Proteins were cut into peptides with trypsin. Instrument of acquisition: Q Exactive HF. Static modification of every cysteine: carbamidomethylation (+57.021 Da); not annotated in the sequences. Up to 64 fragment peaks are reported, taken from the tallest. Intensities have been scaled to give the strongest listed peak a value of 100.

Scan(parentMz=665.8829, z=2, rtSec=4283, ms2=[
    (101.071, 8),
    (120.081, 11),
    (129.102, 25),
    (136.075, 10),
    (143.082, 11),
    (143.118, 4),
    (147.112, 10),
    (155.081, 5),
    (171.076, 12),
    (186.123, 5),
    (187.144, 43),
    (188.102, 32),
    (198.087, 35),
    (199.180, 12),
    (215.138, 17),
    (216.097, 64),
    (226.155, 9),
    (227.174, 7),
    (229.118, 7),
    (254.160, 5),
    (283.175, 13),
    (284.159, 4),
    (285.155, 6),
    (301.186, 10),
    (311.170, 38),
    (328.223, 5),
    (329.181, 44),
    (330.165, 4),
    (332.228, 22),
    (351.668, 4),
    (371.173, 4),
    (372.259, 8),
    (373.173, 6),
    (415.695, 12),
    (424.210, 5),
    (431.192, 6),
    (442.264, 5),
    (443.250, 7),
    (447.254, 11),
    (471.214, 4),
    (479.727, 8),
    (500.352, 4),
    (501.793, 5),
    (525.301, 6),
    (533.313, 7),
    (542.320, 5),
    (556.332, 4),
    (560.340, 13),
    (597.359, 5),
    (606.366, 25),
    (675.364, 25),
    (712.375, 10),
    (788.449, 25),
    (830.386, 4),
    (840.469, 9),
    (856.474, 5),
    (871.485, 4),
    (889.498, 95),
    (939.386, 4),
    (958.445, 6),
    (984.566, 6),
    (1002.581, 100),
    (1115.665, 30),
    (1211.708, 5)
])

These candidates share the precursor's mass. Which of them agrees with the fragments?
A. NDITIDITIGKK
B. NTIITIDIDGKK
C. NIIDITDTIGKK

Answer: B
Matching the b and y ions to the spectrum gives 2 for A, 13 for B and 2 for C.

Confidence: 99%
Explained peaks: 129.102 y1-H2O; 147.112 y1; 186.123 int. GK; 187.144 int. TI-CO; 188.102 a2; 198.087 b2-H2O; 199.180 int. II-CO; 215.138 int. TI; 216.097 b2; 227.174 int. II; 229.118 int. ID; 301.186 a3; 311.170 b3-H2O; 328.223 int. TII; 329.181 b3; 330.165 int. TID; 332.228 y3; 442.264 b4; 443.250 int. ITID; 447.254 y4; 501.793 y9^2; 525.301 b5-H2O; 560.340 y5; 675.364 y6; 788.449 y7; 871.485 y8-H2O; 889.498 y8; 984.566 y9-H2O; 1002.581 y9; 1115.665 y10